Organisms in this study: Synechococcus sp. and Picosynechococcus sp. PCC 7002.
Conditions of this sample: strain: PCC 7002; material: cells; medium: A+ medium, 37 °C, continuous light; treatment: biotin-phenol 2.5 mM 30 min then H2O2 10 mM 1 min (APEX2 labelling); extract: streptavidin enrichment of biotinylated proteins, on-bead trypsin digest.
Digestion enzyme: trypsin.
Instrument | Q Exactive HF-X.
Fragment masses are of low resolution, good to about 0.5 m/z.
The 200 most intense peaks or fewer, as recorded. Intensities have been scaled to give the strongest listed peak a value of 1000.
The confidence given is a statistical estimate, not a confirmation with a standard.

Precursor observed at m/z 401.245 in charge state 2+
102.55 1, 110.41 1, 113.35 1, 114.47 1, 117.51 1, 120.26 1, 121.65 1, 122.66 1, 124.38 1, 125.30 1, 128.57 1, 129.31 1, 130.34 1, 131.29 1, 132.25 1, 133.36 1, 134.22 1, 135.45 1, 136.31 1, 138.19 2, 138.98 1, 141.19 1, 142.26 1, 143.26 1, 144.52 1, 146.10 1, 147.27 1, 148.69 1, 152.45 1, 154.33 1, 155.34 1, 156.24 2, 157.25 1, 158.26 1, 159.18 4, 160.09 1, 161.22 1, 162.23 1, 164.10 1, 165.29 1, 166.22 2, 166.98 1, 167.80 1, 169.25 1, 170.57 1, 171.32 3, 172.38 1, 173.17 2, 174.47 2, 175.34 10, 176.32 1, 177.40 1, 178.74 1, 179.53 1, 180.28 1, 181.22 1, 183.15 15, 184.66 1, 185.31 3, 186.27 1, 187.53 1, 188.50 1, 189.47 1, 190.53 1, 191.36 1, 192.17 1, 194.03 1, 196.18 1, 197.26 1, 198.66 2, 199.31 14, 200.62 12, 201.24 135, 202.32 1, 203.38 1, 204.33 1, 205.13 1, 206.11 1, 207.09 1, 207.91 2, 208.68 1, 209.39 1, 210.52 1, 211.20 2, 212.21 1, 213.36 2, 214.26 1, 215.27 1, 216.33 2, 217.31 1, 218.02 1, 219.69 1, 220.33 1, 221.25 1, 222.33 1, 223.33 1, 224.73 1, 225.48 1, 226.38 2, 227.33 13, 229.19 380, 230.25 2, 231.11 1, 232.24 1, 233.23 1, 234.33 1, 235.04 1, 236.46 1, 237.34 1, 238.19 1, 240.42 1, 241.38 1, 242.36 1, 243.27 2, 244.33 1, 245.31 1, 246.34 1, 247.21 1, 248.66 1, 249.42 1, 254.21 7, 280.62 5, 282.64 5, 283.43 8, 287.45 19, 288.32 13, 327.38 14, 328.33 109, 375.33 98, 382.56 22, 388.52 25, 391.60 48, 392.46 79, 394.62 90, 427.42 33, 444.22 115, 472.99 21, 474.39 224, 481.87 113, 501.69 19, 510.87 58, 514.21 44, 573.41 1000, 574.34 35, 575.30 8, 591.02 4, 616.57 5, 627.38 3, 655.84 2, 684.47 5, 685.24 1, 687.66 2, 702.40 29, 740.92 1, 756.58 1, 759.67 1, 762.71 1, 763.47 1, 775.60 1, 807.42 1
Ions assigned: 375.33 (y3 +SLR), 474.39 (y4 +V), 573.41 (y5 +V), 702.40 (y6 +E), 229.19 (b2 +VE), 328.33 (b3 +V), 427.42 (b4 +V), 201.24 (a2), 392.46 (precursor-18^2), 574.34 (y5+i)
Interpretation: VEVVSLR [high]
Modified residues: none
Formula: C35H64N10O11
Monoisotopic mass: 800.4756 Da
Matched intensity: 73%
Bonds covered: 4 of 6
Protein match: NYN domain-containing protein (L3556_05150, A0ABT6EX17)
Position in protein: 145-151
Order taken from the database: S5-R7